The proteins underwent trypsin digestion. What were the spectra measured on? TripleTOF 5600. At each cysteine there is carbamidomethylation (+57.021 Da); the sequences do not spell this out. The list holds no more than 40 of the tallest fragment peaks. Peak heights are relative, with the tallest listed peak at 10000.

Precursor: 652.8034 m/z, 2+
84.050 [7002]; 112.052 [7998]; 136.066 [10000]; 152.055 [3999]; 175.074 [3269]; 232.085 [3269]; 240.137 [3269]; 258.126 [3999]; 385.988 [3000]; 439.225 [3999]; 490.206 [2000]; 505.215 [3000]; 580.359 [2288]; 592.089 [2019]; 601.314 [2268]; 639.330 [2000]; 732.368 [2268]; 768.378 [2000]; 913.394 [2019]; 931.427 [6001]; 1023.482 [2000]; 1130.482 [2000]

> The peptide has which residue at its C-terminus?
Lysine, i.e. K.

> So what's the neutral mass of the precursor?
Multiplying (m/z − 1.00728) by 2 gives a neutral mass of 1303.592 Da.

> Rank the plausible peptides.
SSAQYESLYEK (high)

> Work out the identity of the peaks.
175.074 = b_2, 439.225 = y_3, 639.330 = y_5, 768.378 = y_6, 931.427 = y_7

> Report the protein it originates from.
Uncharacterized zinc protease YmfH (ymfH, O31766), residues 294 to 304.

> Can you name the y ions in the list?
y3, y5, y6 and y7.

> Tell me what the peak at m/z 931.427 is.
It is y_7 at m/z 931.427: the last 7 residues (YESLYEK), charge 1+.

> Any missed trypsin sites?
No.